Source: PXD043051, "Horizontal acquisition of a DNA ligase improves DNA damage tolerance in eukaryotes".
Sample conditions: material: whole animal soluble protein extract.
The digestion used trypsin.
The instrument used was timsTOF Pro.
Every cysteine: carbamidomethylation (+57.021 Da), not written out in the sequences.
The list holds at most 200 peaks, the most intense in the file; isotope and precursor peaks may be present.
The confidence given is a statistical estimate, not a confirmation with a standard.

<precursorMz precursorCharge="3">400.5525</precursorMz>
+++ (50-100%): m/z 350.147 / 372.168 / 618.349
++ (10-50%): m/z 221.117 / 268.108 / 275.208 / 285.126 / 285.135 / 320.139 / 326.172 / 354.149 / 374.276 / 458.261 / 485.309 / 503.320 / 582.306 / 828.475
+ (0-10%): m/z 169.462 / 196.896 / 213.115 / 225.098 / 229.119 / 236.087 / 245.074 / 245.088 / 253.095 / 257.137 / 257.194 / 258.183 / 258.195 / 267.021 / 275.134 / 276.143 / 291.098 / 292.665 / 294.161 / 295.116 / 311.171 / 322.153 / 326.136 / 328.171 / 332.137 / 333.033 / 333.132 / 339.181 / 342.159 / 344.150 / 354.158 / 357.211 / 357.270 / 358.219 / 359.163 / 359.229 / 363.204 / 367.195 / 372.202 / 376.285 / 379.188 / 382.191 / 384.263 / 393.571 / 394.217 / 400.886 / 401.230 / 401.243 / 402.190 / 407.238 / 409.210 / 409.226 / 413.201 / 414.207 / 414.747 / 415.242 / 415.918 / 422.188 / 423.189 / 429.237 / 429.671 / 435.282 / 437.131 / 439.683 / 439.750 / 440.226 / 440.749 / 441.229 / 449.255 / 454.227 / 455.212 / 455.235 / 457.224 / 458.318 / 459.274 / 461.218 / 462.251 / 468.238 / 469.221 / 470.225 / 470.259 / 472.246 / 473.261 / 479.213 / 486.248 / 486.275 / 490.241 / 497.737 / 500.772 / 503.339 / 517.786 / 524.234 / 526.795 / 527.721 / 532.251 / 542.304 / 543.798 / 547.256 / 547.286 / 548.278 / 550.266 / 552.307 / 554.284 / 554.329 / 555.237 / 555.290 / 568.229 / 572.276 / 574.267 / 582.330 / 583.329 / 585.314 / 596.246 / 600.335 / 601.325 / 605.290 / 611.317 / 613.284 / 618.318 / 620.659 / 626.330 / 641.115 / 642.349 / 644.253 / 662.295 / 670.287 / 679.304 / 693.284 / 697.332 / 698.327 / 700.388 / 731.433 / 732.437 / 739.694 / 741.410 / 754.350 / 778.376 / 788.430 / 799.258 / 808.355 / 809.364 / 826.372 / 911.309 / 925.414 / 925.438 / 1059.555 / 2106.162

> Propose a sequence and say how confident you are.
FHSPIDDIKK [0.99]

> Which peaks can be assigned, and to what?
225.098 internal HS, 229.119 internal ID, 257.137 a2, 258.183 y2-NH3, 275.208 y2, 285.135 b2, 322.153 internal HSP, 326.172 internal PID, 354.158 b3-H2O, 357.211 y6-H2O^2, 372.168 b3, 413.201 internal SPID, 414.207 internal SPID isotope, 414.747 y7^2, 441.229 a4, 449.255 y8-H2O^2, 458.261 y8^2, 469.221 b4, 470.225 b4 isotope, 472.246 internal DDIK, 485.309 y4-H2O, 503.320 y4, 517.786 y9-H2O^2, 526.795 y9^2, 554.284 internal PIDDI, 555.290 internal PIDDI isotope, 582.306 b5, 600.335 y5-H2O, 601.325 y5-NH3, 618.349 y5, 697.332 b6, 731.433 y6, 925.438 b8

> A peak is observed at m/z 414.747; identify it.
m/z 414.747 = y7^2; the last 7 residues (PIDDIKK), charge 2+.

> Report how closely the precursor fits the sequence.
The calculated value is m/z 400.5522, and the resulting error is +0.9 ppm.